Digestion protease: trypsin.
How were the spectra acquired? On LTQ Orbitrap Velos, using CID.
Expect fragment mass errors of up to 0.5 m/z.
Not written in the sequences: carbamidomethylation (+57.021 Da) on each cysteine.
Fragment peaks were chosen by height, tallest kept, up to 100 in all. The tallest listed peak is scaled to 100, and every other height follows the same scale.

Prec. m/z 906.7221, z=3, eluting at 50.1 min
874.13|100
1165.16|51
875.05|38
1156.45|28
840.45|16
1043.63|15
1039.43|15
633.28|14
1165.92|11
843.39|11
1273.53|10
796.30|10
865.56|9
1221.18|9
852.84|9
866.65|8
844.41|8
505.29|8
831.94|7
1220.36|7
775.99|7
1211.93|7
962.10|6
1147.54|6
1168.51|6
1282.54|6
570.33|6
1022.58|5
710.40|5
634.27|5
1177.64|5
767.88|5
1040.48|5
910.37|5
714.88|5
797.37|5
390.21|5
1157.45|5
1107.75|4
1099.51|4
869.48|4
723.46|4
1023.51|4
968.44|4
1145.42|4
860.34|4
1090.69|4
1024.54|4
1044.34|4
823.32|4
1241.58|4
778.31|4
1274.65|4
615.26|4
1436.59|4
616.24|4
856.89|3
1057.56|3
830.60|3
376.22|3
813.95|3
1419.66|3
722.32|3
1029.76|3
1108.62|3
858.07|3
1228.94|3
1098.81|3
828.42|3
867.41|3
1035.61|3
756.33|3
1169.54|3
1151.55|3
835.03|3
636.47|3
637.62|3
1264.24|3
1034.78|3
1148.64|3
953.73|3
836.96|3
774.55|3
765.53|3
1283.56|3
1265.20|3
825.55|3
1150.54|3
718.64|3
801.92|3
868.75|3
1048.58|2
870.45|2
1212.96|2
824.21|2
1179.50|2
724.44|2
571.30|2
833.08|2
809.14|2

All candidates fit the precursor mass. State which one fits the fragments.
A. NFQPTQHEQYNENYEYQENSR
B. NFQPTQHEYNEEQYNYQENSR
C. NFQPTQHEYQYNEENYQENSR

C fits best.

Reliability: high
Explained peaks:
mz,ion
376.22,y3+
505.29,y4+
633.28,y5+
796.30,y6+
910.37,y7+
1039.43,y8+
1168.51,y9+
1282.54,y10+
1165.16,y18++
390.21,b3+
1145.42,b9+
1273.53,b10+
1436.59,b11+
840.45,b13++
1043.63,b16++
615.26,y5-H2O+
1156.45,y18-NH3++ or y18-H2O++
634.27,y5+ M+1
797.37,y6+ M+1
1040.48,y8+ M+1
1169.54,y9+ M+1
1274.65,b10+ M+1
1283.56,y10+ M+1